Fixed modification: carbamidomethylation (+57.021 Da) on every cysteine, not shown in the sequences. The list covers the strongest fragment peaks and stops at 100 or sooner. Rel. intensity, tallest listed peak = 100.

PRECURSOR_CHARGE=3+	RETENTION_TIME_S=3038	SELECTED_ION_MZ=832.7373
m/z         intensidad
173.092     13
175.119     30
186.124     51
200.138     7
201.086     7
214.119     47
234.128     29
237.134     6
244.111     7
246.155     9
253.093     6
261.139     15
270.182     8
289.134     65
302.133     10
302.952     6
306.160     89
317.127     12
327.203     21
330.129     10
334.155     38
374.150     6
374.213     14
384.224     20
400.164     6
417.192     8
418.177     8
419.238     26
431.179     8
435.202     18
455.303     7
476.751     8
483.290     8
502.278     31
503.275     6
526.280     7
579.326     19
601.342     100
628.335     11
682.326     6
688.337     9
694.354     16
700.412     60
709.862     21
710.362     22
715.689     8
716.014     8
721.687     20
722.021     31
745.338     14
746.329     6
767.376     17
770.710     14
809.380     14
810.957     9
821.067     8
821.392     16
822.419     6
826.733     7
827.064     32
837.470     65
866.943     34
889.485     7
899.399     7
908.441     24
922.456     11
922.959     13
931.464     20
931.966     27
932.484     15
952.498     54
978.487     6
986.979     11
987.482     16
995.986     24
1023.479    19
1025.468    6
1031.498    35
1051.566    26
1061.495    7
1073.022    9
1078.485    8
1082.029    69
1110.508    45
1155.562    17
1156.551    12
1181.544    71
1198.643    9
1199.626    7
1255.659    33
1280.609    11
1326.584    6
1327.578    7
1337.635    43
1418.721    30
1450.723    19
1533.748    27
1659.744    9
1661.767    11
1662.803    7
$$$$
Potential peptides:
  WFTAEEAKDYGFVDHVVQQAR (high)
Modifications: none; Monoisotopic mass: 2495.1870 Da; Share of listed intensity explained: 61%; Cleavages seen: 19 of 20; From protein: ATP-dependent Clp protease proteolytic subunit (clpP, Q0RPH3)
Assignments:
y5 601.34
a2 306.16
y19++ 1082.03
y7 837.47
y6 700.41
y8 952.50
b2 334.16
y18++ 1031.50
y15++ 866.94
y11 1255.66
parent-NH3+++ 827.06
y19+++ iso1 722.02
y4 502.28
y1 175.12
y12 1418.72
y13 1533.75
y16++ iso1 931.97
y9 1051.57
y7++ 419.24
y17++ 995.99
y12++ iso1 710.36
y12++ 709.86
y16++ 931.46
y19+++ 721.69
b3 435.20
y20++ 1155.56
y13++ 767.38
y17-H2O++ iso1 987.48
y20+++ 770.71
y3 374.21
y16-NH3++ 922.96
int TA 173.09
y17-H2O++ 986.98
y11++ 628.34
y16-H2O++ 922.46
int AEE 330.13
int TAE 302.13
y19-H2O++ 1073.02
y10 1198.64
y2 246.16
b14 1659.74
b3-H2O 417.19
y8++ 476.75
b9 1078.49
int TAEE 431.18
int AE 201.09
parent-H2O+++ 826.73
int AK 200.14
int HV 237.13
y14-H2O++ 822.42
int DH 253.09
Probable second peptide in the scan: NVLGVASDVDDYQIR, 2+, precursor 832.42. Ions: b2 214.12, b3 327.20, b4 384.22, b5 483.29, y4 579.33, y5 694.35, y6 809.38, y8 1023.48, y9 1110.51, y10 1181.54, y11 1280.61, y12 1337.64, y13 1450.72

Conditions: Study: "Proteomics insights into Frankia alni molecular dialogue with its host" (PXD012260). The analysed material came from Frankia alni ACN14a. Recorded for this sample: strain: ACN14a. Enzyme used for proteolysis: trypsin. Acquired on Q Exactive.